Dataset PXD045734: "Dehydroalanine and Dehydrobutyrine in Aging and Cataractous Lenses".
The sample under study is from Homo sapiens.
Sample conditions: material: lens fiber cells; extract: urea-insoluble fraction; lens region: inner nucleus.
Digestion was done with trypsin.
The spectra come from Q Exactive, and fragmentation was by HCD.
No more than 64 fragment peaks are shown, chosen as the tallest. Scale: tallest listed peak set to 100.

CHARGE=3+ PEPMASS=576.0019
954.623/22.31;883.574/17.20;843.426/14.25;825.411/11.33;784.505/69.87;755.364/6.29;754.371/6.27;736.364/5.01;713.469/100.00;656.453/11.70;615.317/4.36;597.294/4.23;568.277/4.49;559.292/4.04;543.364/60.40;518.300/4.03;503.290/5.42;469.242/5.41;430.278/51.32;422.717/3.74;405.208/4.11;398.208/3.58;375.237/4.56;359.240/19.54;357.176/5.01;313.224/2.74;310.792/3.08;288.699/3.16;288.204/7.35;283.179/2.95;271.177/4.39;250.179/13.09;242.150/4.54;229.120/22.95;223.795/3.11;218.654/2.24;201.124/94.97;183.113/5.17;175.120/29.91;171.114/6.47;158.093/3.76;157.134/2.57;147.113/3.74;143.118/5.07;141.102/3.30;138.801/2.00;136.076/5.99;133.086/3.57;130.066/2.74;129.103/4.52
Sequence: DIQGTASVAVAGLLAALR
Reliability: 99%
PTMs: none
Explained intensity: 84%
Backbone bonds with an ion: 12 of 17
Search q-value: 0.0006
Termini: one end was not made by the enzyme
Fragment assignments:
143.12: internal VA-CO
158.09: y1-NH3
171.11: internal VA
175.12: y1
201.12: a2
229.12: b2
242.15: internal IQ
271.18: y2-NH3
288.20: y2
357.18: b3
359.24: y3
430.28: y4
543.36: y5
568.28: b6-H2O
656.45: y6
713.47: y7
754.37: b8-H2O
755.36: b8-NH3
784.51: y8
825.41: b9-H2O
843.43: b9
883.57: y9
954.62: y10